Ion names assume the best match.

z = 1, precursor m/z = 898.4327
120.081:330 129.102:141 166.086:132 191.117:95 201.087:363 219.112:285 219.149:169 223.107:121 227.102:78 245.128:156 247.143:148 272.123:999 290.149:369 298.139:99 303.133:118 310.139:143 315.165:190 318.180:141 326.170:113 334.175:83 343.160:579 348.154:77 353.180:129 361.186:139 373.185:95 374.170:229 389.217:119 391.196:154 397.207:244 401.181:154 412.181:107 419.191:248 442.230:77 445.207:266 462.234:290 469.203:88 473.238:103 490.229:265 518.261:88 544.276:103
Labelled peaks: 120.081 is imm. F, 166.086 is y1, 201.087 is b2, 223.107 is y2, 272.123 is b3, 290.149 is AAF internal, 310.139 is y3, 315.165 is a4, 318.180 is AFV internal, 334.175 is FVS internal, 343.160 is b4, 389.217 is AAFV internal, 391.196 is y4-H2O, 419.191 is EAAF internal, 462.234 is a5, 490.229 is b5
Shortlist:
#1 AEAAFVSGF, probability 0.99
PTMs: none; Monoisotopic mass: 897.4232 Da; Precursor error: +2.4 ppm; Explained intensity: 58%; Bonds covered: 7 of 8; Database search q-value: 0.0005; Protein: Homeobox protein EMX1 (EMX1, Q04741); Protein positions: 91-99; Species: Homo sapiens; Neutral mass: 897.425 Da; Stretches of unproven order: A1-E2

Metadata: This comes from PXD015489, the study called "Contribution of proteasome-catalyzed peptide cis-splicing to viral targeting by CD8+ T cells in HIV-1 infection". The sample comes from Homo sapiens. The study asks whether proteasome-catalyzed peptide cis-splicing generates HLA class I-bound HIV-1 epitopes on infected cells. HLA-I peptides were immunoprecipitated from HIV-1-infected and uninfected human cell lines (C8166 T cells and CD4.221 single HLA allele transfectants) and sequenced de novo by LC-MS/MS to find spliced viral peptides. Sample conditions: strain: C8166; material: T cell line cells; treatment: uninfected; extract: HLA class I-bound peptides (W6/32 immunoprecipitation). No protease digestion was performed before the peptides were measured. Acquisition instrument: Orbitrap Fusion Lumos.